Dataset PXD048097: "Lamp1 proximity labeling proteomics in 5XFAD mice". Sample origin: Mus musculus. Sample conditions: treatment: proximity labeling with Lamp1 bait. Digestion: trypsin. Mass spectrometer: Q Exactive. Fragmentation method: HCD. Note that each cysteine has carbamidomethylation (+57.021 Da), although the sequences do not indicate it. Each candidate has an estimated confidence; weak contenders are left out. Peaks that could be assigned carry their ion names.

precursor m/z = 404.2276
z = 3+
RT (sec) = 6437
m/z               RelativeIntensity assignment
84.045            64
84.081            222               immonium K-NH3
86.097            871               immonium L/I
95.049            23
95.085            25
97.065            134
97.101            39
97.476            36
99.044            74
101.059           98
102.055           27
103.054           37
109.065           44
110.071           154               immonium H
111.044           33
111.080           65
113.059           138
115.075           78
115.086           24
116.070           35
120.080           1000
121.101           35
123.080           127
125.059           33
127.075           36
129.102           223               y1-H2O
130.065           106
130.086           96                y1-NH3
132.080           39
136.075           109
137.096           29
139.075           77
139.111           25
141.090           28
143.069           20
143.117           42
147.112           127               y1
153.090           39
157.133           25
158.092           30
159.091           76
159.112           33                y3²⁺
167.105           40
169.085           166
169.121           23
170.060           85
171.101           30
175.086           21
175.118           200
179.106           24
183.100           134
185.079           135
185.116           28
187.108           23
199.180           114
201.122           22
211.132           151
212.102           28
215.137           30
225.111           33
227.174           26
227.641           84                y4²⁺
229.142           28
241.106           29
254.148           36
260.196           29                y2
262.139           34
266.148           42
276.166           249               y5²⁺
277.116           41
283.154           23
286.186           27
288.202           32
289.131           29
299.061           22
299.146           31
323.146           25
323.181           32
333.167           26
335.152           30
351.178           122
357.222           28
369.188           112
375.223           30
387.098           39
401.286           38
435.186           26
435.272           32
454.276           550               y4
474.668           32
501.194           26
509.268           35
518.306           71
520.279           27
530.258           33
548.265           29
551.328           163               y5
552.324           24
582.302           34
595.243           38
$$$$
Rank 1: SKSSRNPHGIK [80%]